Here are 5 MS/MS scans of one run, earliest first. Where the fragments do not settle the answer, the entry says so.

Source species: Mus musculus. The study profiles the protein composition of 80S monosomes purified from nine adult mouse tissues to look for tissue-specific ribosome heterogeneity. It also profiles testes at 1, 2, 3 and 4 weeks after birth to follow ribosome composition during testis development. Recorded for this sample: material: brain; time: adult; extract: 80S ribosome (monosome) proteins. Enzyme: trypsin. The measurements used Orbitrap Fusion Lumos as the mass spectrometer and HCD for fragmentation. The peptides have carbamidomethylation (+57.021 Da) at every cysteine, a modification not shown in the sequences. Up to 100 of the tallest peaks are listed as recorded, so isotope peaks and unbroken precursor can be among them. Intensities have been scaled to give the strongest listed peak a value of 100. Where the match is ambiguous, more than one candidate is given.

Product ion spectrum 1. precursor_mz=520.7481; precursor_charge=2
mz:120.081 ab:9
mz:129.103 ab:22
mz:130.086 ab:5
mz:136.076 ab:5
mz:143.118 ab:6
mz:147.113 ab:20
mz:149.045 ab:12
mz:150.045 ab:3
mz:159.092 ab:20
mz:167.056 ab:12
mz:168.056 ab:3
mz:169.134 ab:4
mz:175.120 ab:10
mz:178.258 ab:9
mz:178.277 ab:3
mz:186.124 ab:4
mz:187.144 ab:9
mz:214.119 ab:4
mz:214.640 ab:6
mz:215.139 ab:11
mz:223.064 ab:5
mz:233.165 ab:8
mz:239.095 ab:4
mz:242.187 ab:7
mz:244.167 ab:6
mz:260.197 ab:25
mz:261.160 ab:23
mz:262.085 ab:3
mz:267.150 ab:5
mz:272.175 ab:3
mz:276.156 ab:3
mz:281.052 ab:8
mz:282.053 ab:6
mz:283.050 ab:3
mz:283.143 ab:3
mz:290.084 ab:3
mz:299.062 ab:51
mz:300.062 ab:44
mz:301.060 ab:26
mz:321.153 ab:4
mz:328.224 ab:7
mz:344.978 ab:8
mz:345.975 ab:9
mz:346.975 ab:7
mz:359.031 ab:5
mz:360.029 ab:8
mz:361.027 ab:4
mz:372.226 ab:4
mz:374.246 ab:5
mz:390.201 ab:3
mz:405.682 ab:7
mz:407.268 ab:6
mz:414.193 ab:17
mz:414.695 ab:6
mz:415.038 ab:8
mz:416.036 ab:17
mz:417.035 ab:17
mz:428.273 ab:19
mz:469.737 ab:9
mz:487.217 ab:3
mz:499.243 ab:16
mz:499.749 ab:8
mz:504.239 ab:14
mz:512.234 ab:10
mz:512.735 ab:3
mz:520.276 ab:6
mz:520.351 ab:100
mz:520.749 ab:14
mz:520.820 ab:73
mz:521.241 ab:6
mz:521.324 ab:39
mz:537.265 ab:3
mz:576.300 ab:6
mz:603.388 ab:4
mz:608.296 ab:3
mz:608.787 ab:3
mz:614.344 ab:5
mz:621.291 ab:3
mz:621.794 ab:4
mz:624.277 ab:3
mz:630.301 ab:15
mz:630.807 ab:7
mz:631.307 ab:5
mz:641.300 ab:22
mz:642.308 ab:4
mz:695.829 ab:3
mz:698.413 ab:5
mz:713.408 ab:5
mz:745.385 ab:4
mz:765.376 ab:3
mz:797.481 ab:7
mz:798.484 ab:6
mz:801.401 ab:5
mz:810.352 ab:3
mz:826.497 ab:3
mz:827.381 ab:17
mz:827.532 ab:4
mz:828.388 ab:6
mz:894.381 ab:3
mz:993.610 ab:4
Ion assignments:
m/z 147.113: y(1)
m/z 276.156: y(2)
m/z 390.201: y(3)
m/z 504.239: y(4)
m/z 641.300: y(5)
m/z 321.153: y(5) 2+
m/z 827.381: y(6)
m/z 414.193: y(6) 2+
m/z 214.119: b(2)
m/z 537.265: b(4)
m/z 894.381: b(7)
m/z 129.103: y(1)-H2O
m/z 130.086: y(1)-NH3
m/z 487.217: y(4)-NH3
m/z 624.277: y(5)-NH3
m/z 810.352: y(6)-NH3
m/z 405.682: y(6)-NH3 2+
m/z 186.124: a(2)
m/z 512.234: prec-NH3 2+
m/z 520.749: prec 2+
m/z 159.092: immonium W
m/z 414.695: y(6) 2+ iso1
m/z 512.735: prec-NH3 2+ iso1
m/z 642.308: y(5) iso1
m/z 828.388: y(6) iso1
Hits:
1. [Carbamyl]-GIWHNNEK | very likely, 85%

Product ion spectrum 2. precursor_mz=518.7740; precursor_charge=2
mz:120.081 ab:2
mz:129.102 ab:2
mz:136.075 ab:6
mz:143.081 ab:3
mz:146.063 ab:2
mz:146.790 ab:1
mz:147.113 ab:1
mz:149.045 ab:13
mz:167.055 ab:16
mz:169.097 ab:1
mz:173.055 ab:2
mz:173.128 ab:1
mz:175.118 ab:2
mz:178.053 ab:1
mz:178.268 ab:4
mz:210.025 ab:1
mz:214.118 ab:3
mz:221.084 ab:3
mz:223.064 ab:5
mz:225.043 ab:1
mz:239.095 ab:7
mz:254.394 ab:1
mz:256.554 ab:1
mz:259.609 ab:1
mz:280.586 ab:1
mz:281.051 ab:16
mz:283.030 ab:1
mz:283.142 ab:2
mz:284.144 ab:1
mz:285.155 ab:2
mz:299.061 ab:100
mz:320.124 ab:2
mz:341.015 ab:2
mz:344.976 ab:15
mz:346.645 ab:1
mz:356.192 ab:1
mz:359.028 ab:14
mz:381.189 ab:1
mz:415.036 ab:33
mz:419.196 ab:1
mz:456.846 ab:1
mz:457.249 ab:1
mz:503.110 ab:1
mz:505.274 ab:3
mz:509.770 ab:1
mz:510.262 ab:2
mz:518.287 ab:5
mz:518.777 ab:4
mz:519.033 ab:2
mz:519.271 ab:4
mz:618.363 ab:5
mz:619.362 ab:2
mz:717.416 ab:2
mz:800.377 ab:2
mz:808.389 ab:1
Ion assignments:
m/z 147.113: y(1)
m/z 505.274: y(4)
m/z 618.363: y(5)
m/z 717.416: y(6)
m/z 173.055: b(1)
m/z 320.124: b(2)
m/z 419.196: b(3)
m/z 129.102: y(1)-H2O
m/z 509.770: prec-H2O 2+
m/z 510.262: prec-NH3 2+
m/z 518.777: prec 2+
m/z 120.081: immonium F
m/z 619.362: y(5) iso1
Hits:
1. [Carbamyl]-EFVISDRK | toss-up, 40%

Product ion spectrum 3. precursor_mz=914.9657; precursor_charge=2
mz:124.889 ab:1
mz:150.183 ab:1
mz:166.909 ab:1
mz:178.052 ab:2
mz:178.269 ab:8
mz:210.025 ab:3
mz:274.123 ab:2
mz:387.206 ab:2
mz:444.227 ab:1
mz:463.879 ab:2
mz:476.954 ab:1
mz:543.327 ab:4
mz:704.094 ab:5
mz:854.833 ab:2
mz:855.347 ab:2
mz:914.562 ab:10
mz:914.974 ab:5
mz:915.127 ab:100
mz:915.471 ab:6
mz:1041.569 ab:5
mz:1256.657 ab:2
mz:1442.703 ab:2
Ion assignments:
m/z 543.327: y(5)
m/z 1041.569: y(10)
m/z 1256.657: y(12)
m/z 274.123: b(2)
m/z 387.206: b(3)
m/z 444.227: b(4)
Hits:
1. [Carbamyl]-VMLGETNPADSKPGTIR | toss-up, 40%

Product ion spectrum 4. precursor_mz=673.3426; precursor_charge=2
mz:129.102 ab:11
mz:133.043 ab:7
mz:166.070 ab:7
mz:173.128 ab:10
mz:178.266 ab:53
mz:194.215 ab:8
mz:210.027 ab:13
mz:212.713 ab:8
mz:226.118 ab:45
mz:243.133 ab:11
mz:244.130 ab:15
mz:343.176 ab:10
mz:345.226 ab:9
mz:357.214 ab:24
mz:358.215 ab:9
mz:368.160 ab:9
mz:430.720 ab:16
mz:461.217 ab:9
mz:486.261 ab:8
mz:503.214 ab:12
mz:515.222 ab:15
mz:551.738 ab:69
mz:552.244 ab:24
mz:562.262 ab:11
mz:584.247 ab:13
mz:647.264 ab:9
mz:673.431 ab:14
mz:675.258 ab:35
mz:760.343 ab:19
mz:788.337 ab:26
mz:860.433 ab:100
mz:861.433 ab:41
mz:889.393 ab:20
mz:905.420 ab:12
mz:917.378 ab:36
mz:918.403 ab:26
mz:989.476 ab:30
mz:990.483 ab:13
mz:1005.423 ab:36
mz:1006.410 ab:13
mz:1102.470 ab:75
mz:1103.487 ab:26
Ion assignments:
m/z 345.226: y(3)
m/z 860.433: y(8)
m/z 430.720: y(8) 2+
m/z 989.476: y(9)
m/z 244.130: b(2)
m/z 357.214: b(3)
m/z 486.261: b(4)
m/z 226.118: b(2)-H2O
m/z 358.215: b(3) iso1
m/z 861.433: y(8) iso1
m/z 990.483: y(9) iso1
Hits:
1. [Carbamyl]-TVIEPMASEGLR | toss-up, 40%

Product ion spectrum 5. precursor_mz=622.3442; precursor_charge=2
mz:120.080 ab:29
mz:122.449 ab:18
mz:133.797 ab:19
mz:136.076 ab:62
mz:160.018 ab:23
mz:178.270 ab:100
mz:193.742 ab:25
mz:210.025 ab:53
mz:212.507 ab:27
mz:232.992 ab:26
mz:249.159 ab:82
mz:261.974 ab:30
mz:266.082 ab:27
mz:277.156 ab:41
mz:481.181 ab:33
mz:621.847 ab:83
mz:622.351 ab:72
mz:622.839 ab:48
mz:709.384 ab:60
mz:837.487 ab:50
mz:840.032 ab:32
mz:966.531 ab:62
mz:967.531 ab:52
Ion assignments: nothing assigned
Hits: unknown